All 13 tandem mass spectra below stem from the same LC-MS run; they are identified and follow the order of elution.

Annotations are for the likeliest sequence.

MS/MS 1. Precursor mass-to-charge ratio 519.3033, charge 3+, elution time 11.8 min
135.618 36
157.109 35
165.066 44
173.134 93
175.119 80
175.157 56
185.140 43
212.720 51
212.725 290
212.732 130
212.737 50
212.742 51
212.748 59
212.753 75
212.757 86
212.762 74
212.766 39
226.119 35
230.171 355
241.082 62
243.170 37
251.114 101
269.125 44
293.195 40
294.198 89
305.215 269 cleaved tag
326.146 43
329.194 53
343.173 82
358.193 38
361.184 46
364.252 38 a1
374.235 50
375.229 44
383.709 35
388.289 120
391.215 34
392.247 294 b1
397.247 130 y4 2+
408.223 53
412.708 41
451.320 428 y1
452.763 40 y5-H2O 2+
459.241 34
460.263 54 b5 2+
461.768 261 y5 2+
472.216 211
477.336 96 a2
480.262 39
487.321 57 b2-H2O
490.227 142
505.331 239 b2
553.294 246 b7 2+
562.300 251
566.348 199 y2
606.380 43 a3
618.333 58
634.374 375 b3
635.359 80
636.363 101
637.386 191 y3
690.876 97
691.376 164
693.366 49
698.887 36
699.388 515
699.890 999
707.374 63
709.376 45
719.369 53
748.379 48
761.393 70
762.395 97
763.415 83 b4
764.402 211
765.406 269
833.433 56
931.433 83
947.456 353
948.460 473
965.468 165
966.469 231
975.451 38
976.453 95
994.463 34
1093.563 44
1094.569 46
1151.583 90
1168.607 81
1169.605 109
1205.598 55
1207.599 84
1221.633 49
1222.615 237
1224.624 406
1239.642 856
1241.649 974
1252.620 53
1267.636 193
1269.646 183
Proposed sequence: [TMTpro]-SIEERADK[TMTpro] [secure]
Chemical formula: C54[13C]14H116N14[15N]4O22

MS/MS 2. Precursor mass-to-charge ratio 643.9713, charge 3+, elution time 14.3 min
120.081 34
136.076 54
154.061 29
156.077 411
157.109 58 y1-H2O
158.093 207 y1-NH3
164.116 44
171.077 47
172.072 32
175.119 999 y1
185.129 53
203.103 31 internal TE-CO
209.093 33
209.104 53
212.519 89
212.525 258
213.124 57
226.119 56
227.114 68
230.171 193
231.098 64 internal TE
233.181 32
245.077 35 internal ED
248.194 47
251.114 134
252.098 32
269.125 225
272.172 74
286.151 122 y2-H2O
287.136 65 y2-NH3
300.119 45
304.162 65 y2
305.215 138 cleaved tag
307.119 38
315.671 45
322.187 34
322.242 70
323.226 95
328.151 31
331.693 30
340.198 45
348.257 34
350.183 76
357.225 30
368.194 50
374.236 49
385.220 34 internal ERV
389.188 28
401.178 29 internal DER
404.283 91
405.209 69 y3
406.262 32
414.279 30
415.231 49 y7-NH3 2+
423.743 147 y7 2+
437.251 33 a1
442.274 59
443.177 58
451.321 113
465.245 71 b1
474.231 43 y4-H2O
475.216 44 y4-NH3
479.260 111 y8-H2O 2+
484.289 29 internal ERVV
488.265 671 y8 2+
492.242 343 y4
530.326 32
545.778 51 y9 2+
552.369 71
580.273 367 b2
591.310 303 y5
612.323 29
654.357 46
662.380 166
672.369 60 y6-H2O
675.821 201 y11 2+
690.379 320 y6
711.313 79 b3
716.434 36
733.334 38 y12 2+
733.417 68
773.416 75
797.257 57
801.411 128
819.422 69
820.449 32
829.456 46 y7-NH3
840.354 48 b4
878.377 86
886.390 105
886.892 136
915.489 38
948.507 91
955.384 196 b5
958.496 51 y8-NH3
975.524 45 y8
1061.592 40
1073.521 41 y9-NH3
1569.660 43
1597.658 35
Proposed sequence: [TMTpro]-C[Carbamidomethyl]DMEDERVVSTER [secure]
Chemical formula: C70[13C]7H129N21[15N]2O30S2

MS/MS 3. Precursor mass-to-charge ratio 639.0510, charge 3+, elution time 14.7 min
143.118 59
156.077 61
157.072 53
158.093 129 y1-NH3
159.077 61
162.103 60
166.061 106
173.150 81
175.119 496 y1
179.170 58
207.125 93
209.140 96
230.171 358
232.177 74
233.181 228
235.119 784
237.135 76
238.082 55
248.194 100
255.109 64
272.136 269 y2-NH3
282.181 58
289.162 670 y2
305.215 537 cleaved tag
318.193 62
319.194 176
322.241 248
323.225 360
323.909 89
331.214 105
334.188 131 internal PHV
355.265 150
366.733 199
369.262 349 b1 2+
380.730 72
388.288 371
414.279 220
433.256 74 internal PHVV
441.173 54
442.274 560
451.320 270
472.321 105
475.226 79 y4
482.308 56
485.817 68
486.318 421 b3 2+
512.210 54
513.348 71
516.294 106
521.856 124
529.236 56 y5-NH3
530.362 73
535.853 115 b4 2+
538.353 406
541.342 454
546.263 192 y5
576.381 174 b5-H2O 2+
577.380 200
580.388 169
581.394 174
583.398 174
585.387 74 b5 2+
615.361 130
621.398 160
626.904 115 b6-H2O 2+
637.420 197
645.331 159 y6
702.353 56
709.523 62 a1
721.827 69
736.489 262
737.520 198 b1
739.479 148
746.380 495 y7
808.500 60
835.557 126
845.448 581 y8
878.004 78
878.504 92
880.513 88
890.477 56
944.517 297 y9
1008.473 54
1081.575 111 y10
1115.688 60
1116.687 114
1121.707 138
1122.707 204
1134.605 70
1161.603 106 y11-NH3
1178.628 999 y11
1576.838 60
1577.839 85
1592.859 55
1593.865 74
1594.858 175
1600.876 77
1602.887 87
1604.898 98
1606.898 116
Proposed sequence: [TMTpro]-K[TMTpro]PHVVTVAGENR [secure]
Chemical formula: C72[13C]14H145N21[15N]4O23

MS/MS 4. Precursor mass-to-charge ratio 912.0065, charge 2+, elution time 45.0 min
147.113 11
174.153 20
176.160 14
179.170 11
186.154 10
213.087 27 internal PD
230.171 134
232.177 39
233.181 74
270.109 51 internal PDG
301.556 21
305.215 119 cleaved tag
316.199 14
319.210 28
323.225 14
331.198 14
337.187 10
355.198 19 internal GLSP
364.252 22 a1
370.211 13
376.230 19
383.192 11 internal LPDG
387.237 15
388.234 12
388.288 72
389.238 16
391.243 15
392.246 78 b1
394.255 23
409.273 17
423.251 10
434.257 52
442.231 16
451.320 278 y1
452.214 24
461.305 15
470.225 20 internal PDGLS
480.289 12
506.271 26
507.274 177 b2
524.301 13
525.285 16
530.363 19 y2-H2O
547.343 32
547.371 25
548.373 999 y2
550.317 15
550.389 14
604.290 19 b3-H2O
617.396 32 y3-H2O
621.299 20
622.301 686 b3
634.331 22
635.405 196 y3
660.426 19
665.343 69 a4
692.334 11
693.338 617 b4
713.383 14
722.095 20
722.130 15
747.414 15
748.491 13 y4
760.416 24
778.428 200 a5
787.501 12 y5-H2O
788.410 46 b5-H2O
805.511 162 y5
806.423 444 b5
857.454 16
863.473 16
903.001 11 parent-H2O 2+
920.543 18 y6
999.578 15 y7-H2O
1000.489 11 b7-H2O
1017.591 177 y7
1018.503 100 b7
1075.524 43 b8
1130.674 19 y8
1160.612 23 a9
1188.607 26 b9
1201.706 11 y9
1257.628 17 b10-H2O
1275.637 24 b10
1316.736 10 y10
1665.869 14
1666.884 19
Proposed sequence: [TMTpro]-SDDALPDGLSPK[TMTpro] [secure]
Chemical formula: C67[13C]14H133N15[15N]4O27

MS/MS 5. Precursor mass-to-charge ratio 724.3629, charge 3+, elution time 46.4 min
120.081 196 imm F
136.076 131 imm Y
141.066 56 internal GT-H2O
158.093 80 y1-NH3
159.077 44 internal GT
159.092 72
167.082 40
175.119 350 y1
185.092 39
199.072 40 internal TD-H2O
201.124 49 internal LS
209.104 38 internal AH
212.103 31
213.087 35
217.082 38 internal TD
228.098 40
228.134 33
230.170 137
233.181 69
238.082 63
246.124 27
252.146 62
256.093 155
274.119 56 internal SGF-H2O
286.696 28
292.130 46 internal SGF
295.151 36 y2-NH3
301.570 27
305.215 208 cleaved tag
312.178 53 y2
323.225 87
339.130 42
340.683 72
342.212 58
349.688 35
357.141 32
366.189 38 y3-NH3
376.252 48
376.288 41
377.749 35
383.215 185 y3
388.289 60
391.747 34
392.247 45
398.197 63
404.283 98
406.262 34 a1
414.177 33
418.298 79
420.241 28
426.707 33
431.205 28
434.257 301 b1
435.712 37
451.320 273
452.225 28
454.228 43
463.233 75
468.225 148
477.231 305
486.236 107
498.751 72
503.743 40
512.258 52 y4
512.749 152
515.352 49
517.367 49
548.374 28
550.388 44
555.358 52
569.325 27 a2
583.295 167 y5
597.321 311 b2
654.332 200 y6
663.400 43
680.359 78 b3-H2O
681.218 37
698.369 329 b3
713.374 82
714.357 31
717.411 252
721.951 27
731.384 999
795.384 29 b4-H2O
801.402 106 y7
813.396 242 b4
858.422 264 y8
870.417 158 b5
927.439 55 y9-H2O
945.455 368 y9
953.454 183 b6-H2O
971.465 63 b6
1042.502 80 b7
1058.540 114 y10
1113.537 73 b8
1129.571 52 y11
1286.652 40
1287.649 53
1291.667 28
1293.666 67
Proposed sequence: [TMTpro]-EYTDGTAALSGFAAEAHR [secure]
Chemical formula: C88[13C]7H144N24[15N]2O32

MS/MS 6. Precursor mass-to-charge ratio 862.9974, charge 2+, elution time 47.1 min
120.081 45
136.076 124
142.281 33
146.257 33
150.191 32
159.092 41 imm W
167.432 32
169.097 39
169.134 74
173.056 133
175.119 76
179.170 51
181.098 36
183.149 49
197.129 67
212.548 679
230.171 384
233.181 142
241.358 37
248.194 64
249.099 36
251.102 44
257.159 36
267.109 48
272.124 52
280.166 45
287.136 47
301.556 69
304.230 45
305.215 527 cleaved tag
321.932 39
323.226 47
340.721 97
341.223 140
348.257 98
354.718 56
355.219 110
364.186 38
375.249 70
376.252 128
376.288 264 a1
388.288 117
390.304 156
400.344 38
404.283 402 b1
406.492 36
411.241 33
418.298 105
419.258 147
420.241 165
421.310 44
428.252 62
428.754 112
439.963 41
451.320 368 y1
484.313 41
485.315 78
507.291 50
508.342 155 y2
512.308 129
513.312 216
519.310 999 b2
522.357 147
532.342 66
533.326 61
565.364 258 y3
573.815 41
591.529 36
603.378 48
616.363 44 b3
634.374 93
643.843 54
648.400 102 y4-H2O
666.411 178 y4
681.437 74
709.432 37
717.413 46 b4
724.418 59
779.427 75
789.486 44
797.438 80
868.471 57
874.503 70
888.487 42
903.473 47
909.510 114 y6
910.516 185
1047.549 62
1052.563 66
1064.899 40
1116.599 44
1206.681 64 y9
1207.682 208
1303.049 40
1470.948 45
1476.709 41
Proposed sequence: [TMTpro]-VDPTVGWTGGK[TMTpro] [secure]
Chemical formula: C66[13C]14H127N15[15N]4O22

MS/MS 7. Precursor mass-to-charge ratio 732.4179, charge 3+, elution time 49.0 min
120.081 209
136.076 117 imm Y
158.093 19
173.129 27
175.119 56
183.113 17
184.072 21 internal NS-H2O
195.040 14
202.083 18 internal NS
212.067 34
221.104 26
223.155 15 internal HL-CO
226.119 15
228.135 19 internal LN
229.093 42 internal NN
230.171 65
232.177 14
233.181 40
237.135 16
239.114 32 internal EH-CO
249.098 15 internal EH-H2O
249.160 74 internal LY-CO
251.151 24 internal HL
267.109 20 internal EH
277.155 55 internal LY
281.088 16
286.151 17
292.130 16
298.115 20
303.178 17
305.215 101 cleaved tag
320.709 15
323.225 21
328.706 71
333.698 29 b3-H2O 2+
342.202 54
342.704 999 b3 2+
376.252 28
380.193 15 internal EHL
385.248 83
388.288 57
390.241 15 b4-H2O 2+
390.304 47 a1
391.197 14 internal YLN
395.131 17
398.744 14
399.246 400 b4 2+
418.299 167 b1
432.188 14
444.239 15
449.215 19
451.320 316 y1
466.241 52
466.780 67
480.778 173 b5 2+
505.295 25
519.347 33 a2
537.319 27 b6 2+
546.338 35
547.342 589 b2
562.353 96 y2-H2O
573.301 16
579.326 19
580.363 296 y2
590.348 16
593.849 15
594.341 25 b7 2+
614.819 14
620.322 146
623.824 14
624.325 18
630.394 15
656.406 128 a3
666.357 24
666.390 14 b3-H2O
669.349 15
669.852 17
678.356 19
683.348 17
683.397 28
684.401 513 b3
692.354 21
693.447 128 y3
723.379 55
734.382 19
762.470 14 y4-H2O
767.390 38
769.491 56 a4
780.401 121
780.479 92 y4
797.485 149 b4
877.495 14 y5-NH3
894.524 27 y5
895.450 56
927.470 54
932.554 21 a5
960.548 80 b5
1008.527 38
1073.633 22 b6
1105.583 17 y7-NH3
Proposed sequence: [TMTpro]-LEHLYLNNNSIEK[TMTpro] [secure]
Chemical formula: C86[13C]14H161N21[15N]4O29

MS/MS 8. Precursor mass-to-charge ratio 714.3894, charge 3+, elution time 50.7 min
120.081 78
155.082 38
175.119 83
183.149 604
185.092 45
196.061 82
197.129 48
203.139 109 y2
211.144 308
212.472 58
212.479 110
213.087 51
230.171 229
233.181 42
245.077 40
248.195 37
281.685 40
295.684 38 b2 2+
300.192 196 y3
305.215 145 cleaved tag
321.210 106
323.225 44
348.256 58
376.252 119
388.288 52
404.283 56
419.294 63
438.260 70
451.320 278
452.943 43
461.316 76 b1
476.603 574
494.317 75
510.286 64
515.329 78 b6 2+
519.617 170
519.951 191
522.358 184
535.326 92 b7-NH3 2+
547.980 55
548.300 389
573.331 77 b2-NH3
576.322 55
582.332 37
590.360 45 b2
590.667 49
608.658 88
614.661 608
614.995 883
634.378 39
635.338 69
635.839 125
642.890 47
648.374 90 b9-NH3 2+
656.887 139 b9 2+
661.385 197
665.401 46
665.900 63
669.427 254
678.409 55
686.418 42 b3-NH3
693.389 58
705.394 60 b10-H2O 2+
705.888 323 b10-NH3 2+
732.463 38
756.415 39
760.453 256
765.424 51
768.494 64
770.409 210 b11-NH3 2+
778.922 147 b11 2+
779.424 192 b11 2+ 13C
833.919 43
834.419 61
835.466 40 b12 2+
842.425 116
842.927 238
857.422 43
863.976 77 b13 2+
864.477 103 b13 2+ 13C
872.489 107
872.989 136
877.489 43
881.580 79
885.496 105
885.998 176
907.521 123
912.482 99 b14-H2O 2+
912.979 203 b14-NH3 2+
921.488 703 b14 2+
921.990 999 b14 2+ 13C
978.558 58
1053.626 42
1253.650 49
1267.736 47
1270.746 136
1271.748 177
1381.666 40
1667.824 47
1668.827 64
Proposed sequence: [TMTpro]-RELLGRGPEDEIGDPLA [secure]
Chemical formula: C86[13C]7H154N24[15N]2O31
Likely interfering peptide: [TMTpro]-AGDLVFAK[TMTpro], charge 2, m/z 714.94; its peaks: y1 451.320, y2 522.358, b3 548.300, b4 661.385, y3 669.427, b5 760.453, y4 768.494, y5 881.580, b6 907.521, b7 978.558, y7 1053.626

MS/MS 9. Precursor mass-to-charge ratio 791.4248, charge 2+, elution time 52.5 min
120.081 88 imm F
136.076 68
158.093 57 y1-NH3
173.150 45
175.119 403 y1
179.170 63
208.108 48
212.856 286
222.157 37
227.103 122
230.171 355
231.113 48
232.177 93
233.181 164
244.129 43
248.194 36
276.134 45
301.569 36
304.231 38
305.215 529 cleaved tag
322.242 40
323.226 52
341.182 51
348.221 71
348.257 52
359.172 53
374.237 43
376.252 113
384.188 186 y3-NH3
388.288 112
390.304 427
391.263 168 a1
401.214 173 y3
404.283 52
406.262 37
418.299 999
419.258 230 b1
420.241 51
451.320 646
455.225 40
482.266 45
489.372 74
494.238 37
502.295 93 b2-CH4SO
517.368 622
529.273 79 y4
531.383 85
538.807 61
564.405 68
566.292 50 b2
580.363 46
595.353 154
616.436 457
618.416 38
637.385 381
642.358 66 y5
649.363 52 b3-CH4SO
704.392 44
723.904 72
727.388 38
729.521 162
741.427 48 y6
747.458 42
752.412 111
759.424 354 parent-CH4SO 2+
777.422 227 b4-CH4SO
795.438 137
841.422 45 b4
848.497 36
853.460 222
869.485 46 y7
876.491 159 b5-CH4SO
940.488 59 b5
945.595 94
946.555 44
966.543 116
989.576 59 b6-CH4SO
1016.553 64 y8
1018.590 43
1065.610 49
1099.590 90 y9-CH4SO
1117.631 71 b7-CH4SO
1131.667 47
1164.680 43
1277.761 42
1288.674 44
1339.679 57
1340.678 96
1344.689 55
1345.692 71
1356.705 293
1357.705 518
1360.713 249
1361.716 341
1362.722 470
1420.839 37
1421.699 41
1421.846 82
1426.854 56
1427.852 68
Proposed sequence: [TMTpro]-NM[Oxidation]FQVIQPER [probable]
Chemical formula: C63[13C]7H113N17[15N]2O20S

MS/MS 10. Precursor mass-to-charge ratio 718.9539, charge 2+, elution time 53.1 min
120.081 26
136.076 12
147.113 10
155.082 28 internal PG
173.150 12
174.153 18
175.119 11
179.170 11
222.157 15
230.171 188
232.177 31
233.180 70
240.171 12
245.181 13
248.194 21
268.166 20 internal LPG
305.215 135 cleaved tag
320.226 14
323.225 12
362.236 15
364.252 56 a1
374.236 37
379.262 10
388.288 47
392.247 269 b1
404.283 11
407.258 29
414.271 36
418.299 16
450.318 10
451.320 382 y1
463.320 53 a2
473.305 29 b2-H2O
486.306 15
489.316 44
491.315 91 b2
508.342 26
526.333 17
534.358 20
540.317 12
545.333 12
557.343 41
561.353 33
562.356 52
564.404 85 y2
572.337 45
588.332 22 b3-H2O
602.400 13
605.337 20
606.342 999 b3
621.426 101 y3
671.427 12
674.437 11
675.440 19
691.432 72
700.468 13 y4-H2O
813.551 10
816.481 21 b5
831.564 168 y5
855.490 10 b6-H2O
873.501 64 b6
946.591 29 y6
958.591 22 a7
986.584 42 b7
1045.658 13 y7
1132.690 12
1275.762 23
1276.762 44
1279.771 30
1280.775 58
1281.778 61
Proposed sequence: [TMTpro]-SVDLPGLK[TMTpro] [probable]
Chemical formula: C53[13C]14H115N11[15N]4O18

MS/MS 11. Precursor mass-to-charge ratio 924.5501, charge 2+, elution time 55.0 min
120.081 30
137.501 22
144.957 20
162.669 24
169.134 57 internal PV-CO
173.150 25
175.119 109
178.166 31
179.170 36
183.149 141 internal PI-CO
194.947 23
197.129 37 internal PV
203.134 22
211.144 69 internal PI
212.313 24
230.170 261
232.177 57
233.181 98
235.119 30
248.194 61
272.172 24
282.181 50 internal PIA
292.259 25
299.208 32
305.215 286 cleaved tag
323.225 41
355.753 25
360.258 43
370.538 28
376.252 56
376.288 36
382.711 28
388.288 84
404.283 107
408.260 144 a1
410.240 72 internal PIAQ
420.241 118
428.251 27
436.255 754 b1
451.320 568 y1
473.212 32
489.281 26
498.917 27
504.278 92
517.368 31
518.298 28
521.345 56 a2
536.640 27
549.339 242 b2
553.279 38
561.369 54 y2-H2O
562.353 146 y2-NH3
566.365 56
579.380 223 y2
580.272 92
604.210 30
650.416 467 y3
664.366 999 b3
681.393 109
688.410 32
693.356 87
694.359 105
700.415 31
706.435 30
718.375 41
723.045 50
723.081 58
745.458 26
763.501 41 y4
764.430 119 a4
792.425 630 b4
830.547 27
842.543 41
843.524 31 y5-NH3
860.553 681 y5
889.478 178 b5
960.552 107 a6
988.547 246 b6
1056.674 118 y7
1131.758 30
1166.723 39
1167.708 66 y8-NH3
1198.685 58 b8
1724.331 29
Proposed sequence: [TMTpro]-MLDQPVPIAQK[TMTpro] [secure]
Chemical formula: C71[13C]14H144N16[15N]4O22S

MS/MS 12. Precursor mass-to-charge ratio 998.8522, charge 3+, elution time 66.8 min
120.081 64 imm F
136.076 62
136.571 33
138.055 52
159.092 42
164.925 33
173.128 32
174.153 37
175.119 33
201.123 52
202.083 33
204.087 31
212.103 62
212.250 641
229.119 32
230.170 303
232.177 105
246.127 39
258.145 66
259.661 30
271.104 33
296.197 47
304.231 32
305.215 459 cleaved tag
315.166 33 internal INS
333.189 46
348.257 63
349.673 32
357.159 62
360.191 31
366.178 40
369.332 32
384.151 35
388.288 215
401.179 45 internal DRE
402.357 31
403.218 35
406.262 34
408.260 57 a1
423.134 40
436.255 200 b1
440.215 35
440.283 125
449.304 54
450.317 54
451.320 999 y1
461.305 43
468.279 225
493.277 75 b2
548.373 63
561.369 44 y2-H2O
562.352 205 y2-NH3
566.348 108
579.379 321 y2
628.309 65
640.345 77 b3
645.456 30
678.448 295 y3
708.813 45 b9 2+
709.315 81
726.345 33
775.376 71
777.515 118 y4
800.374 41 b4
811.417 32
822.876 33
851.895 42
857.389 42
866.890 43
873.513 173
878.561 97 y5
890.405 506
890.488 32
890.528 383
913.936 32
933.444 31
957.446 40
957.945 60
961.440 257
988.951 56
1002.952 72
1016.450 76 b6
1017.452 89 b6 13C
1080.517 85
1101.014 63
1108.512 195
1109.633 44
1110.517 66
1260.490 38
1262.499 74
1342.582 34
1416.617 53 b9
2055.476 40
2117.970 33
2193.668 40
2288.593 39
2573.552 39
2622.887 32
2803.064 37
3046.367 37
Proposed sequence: [TMTpro]-MGFC[Carbamidomethyl]TDREDINSLC[Carbamidomethyl]LTVVQK[TMTpro] [secure]
Chemical formula: C115[13C]14H214N30[15N]4O40S3

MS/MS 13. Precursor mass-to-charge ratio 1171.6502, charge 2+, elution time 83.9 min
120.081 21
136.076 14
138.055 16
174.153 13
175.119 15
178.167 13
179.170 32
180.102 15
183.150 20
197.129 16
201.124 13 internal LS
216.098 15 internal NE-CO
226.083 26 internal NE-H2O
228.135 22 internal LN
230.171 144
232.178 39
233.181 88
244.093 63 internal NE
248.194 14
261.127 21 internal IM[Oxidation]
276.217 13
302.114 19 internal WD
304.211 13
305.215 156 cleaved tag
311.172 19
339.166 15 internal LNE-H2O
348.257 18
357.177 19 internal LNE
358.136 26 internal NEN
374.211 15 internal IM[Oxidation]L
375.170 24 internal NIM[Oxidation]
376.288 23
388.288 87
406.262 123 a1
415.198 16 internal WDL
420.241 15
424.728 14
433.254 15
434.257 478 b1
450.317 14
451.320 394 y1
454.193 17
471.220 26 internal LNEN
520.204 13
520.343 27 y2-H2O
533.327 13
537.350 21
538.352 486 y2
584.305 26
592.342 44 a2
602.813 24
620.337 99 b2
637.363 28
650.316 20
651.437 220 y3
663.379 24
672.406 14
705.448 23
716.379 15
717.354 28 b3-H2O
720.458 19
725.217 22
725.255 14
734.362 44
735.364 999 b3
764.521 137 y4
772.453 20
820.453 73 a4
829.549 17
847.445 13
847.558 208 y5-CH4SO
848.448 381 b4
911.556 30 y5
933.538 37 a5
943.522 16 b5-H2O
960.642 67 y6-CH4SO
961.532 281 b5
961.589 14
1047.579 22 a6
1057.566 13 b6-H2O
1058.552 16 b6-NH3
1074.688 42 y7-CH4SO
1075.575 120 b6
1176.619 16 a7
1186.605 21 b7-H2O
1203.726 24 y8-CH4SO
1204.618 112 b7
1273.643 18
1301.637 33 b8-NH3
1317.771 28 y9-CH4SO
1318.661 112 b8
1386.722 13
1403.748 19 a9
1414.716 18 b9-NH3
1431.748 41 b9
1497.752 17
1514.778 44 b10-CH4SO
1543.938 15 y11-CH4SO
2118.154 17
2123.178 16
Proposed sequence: [TMTpro]-EWDLLNENIM[Oxidation]LLSK[TMTpro] [secure]
Chemical formula: C93[13C]14H174N20[15N]4O31S

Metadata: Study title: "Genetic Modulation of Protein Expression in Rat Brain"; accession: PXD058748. Biological source: Rattus norvegicus. Recorded for this sample: material: whole brain. Digestion protease: trypsin. Recorded with HCD fragmentation (instrument: Orbitrap Fusion).